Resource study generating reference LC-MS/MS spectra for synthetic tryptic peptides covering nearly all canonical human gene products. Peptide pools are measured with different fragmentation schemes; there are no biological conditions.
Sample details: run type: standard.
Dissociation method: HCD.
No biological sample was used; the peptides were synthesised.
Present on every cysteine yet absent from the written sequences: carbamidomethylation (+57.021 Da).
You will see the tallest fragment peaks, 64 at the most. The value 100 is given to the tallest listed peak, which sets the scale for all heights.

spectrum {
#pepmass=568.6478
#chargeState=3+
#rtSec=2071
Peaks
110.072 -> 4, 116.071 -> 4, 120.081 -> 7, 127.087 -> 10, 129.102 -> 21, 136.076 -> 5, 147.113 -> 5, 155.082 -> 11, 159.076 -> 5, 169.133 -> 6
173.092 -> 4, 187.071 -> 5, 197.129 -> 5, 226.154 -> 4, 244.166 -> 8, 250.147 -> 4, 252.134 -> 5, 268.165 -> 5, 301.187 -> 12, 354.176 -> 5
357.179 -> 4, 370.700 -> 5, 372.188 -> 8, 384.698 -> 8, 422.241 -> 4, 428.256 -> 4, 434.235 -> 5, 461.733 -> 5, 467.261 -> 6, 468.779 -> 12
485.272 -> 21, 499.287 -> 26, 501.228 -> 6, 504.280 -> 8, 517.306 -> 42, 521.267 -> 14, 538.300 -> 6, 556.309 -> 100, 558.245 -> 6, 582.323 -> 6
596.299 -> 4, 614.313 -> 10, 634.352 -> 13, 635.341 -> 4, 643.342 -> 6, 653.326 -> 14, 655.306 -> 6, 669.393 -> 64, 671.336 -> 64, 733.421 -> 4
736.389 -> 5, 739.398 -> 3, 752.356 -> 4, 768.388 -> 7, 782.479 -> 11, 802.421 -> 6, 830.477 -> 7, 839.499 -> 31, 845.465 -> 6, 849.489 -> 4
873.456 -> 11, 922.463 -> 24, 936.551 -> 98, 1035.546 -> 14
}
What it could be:
#1 GEKGELGPPGLLGPTGPK (secure, 99%)
Theoretical neutral mass: 1702.9254 Da; Matched intensity: 78%; Observed mass: 1702.922 Da; Residues whose order the peaks leave open: G1-E2, K3-G4, P14-T15
Matched peaks:
int. GP-CO	127.09
y1-H2O	129.10
y1	147.11
int. GP	155.08
a2	159.08
b2	187.07
y2-H2O	226.15
y2	244.17
y5++	250.15
int. GPP	252.13
int. LGP	268.17
y3	301.19
b4-H2O	354.18
int. GELG	357.18
b4	372.19
b8++	384.70
b10++	461.73
y10++	468.78
y5	499.29
b5	501.23
y11++	517.31
y6-H2O	538.30
y6	556.31
b6-H2O	596.30
b6	614.31
b14-NH3++	643.34
b7-H2O	653.33
y7	669.39
b7	671.34
b8	768.39
y8	782.48
y9	839.50
b10	922.46
y10	936.55
b11	1035.55